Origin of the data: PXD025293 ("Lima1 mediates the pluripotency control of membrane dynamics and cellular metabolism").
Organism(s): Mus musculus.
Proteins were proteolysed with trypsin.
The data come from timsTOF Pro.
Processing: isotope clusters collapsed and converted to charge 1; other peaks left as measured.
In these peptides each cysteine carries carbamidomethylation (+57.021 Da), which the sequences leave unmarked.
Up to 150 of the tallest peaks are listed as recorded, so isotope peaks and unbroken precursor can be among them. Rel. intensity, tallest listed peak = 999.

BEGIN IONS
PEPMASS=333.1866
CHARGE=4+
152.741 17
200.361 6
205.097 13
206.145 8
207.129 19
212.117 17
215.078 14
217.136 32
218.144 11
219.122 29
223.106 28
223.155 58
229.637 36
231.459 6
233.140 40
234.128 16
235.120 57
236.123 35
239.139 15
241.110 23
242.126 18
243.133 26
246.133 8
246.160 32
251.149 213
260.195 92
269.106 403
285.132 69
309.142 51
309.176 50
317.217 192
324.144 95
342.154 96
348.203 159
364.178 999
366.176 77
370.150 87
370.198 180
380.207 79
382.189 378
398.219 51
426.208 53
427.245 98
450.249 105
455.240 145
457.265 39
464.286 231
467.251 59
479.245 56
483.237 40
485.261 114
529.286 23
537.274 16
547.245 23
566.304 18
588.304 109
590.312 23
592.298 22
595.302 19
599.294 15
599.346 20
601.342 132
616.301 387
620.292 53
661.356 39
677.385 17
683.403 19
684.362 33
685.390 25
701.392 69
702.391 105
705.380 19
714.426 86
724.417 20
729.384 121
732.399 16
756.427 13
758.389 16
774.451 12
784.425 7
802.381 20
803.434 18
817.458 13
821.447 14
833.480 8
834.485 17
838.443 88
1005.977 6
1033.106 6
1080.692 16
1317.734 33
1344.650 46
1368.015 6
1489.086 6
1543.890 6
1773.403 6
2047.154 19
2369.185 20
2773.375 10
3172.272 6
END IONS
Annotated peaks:
y2 +LK	260.195
y3 +G	317.217
y4 +F	464.286
y5 +H	601.342
y6 +L	714.426
b2 +HM	269.106
b3 +L	382.189
b4 +P	479.245
b5 +H	616.301
b6 +L	729.384
b3-H2O	364.178
a2	241.110
a5	588.304
a6	701.392
int FG	205.097
int HL-CO	223.155
int PH	235.120
int HL	251.149
int HF	285.132
int HFG	342.154
int LPH	348.203
int LHF	398.219
int LHFG	455.240
int PHLH	485.261
Possible sequences:
* HMLPHLHFGLK	99%
Modifications: none; Calculated mass: 1328.7176 Da; Precursor error: -0.2 ppm; Intensity explained: 64%; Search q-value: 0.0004; Protein: Lysine--tRNA ligase (Kars1, Q99MN1); Position in protein: 209-219; Observed mass: 1328.717 Da; Termini: one end was not made by the enzyme; Residues whose order the peaks leave open: H1-M2, L10-K11